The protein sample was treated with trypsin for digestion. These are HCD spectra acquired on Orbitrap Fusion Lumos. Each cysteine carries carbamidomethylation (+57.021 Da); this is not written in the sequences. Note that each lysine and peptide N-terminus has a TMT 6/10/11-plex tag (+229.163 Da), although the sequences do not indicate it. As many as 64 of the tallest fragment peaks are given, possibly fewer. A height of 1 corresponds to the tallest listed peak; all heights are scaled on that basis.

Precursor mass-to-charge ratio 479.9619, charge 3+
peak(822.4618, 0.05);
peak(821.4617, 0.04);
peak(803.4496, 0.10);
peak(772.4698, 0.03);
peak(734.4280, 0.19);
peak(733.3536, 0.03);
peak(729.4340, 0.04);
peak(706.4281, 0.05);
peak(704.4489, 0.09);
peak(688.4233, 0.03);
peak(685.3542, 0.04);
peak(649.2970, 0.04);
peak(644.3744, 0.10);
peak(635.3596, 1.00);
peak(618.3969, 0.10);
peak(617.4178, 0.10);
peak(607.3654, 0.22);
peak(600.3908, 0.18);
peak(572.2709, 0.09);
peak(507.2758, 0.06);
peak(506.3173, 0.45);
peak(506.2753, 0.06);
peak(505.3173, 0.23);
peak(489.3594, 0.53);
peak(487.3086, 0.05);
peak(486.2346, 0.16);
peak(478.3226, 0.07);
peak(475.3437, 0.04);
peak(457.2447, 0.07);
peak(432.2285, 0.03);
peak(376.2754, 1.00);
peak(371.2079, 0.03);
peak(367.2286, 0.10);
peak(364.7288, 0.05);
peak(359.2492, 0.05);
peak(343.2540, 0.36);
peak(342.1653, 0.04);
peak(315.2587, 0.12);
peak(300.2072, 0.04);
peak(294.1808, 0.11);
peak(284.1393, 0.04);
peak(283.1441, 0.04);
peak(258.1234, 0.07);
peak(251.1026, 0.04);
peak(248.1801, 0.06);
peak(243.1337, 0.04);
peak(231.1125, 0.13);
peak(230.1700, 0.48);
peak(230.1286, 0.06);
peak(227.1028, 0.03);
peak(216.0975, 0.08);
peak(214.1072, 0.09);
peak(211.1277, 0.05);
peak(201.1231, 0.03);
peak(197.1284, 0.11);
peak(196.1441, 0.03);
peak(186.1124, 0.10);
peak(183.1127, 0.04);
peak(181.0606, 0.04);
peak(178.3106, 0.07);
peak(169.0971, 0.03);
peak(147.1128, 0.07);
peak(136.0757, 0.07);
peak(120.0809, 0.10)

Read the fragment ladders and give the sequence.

From precursor m/z 479.9619 and charge 3+, the neutral mass comes to 1436.864 Da.

Starting from water plus a proton (19.018), the y series reads from the C-terminus:
y1 376.2754: +357.2576 = K(+229.16)
y2 489.3594: +113.0840 = L/I
y3 617.4178: +128.0584 = Q
y4 704.4489: +87.0311 = S
Intact peptide (MH+) less the final y ion: 733.42 = an open gap

b series, read from the N-terminus, beginning at a proton (1.007):
b1 343.2540: +342.2467 = L/I with the terminal +229.16
b2 506.3173: +163.0633 = Y
b3 635.3596: +129.0423 = E
b4 734.4280: +99.0684 = V
b5 821.4617: +87.0337 = S
Spacing between the final b ion and MH+ minus water: 598.40 = an open gap

Matched to LYEVSQLK, 1436.864 Da calc. The masses do not tell L from I, so that choice is not read from the ladders.

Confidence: 99%
Fragment ions:
- immonium Y, 136.0757
- SQ internal, 216.0975
- whole tag, 230.1700
- a1, 315.2587
- b1, 343.2540
- y1-NH3, 359.2492
- y1, 376.2754
- a2, 478.3226
- y2, 489.3594
- b2, 506.3173
- y3-NH3, 600.3908
- a3, 607.3654
- y3, 617.4178
- b3, 635.3596
- y4, 704.4489
- a4, 706.4281
- b4, 734.4280
- b5-H2O, 803.4496
- b5, 821.4617